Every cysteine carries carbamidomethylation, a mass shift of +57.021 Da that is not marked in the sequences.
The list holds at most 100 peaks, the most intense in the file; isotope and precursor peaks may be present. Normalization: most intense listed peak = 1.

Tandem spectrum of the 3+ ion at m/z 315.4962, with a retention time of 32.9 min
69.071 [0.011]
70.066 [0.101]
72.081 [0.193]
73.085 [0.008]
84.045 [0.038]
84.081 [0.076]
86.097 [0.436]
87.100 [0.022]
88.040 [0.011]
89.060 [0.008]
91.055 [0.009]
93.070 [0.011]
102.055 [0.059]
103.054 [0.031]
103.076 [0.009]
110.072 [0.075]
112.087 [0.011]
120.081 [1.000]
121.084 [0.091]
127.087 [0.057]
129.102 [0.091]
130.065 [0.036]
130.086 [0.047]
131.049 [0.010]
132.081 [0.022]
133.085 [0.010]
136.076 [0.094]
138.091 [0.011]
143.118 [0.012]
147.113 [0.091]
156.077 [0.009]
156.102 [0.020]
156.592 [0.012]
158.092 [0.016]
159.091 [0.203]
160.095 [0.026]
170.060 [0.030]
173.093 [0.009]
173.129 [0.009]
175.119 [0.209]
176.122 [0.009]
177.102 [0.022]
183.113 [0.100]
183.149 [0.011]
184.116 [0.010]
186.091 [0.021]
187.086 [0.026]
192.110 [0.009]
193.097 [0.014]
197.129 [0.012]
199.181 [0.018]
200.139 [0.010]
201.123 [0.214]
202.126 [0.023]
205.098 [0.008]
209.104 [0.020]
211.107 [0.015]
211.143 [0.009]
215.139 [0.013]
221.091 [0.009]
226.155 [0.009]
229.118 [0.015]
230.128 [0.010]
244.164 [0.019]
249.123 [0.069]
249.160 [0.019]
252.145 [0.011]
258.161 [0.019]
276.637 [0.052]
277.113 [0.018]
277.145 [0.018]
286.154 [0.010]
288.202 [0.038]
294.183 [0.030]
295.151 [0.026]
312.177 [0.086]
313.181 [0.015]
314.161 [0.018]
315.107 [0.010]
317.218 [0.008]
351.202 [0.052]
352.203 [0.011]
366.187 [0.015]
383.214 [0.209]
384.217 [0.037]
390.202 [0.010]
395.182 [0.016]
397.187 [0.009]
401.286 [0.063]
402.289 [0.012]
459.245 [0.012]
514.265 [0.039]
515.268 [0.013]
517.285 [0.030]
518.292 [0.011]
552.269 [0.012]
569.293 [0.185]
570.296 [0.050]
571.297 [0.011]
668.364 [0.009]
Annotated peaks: {"175.119": "y1", "312.177": "y2", "156.592": "y2++", "383.214": "y3", "192.110": "y3++", "569.293": "y4", "668.364": "y5", "158.092": "y1-NH3", "295.151": "y2-NH3", "366.187": "y3-NH3", "552.269": "y4-NH3", "276.637": "y4-NH3++", "390.202": "y6-H2O++", "249.123": "a2", "201.123": "internal EV-CO", "209.104": "internal AH", "211.107": "internal EV-H2O", "229.118": "internal EV", "258.161": "internal VW-CO", "286.154": "internal VW", "395.182": "internal WAH", "72.081": "imm V", "84.045": "imm E-H2O", "102.055": "imm E", "110.072": "imm H", "112.087": "imm R-NH3", "120.081": "imm F", "159.091": "imm W", "73.085": "imm V isotope", "121.084": "imm F isotope", "160.095": "imm W isotope", "176.122": "y1 isotope", "202.126": "internal EV-CO isotope", "313.181": "y2 isotope", "384.217": "y3 isotope", "570.296": "y4 isotope", "571.297": "y4 2nd isotope"}
Top candidate: FEVWAHR 99%
Modifications: none
Calculated monoisotopic mass: 943.4664 Da
Mass error: +0.4 ppm
Backbone bonds with an ion: 5 of 6
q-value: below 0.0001
Protein match: Mannosidase alpha class 2C member 1 (MAN2C1, A0AC11CFF1)
Position in protein: 849-855
Precursor neutral mass: 943.467 Da
Stretches of unproven order: F1-E2

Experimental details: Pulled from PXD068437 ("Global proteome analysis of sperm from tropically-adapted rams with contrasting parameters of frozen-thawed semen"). Sample from Ovis aries. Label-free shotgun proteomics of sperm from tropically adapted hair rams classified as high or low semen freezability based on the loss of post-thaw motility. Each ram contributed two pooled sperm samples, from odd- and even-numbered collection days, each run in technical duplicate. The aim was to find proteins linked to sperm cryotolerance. Recorded for this sample: strain: hair sheep. Proteins were proteolysed with trypsin. Spectrometer: Q Exactive Plus.